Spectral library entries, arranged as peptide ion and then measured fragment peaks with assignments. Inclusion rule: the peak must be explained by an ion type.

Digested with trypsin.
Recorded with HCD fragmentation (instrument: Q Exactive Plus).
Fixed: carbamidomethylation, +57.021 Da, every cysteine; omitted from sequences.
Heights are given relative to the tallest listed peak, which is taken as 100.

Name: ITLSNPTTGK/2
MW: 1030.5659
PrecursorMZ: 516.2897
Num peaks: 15
129.10 100 y1-H2O
130.09 20 y1-NH3
147.11 22 y1
186.12 15 y2-H2O
187.14 64 a2
197.13 29 b2-H2O
204.13 9 y2
215.14 27 b2
305.18 15 y3
485.27 8 y5-H2O
503.28 32 y5
617.32 7 y6
704.36 14 y7
817.44 17 y8
918.49 9 y9
How sure: 0.99